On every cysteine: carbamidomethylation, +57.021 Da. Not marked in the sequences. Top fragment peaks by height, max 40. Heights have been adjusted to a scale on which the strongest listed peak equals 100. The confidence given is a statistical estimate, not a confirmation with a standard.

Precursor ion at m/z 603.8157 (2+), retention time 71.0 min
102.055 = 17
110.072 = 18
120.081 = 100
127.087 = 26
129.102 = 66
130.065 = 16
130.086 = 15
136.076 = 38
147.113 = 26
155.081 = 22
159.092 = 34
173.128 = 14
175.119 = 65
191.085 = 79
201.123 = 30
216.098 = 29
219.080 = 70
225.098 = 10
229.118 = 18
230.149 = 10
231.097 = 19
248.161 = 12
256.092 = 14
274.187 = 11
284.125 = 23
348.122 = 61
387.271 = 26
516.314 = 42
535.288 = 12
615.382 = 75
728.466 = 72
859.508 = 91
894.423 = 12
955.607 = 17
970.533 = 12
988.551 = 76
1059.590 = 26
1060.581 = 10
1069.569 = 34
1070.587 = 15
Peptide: M[+15.9949]AEMLVELVR
Assignment confidence: 99%
Formula: C51H91N13O16S2
Calculated monoisotopic mass: 1205.6148 Da
Error: +1.7 ppm
Matched intensity: 60%
Cleavages seen: 9 of 9
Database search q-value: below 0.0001
Taxon: Homo sapiens
Order not fixed by the main ion series: none
Identified fragments:
y7	859.508
a2	191.085
y8	988.551
y5	615.382
y6	728.466
b2	219.080
y1	175.119
b3	348.122
y4	516.314
VE-28 internal	201.123
y9	1059.590
y3	387.271
b3-64	284.125
b2-64	155.081
VE internal	229.118
imm(E)	102.055
y8-18	970.533
y2	274.187

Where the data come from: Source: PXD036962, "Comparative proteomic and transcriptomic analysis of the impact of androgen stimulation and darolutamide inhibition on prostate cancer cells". In terms of species, the sample is from Homo sapiens. The sample: strain: VCaP; material: prostate cancer cell line. Protease used: trypsin. The spectra come from Q Exactive Plus, and fragmentation was by HCD.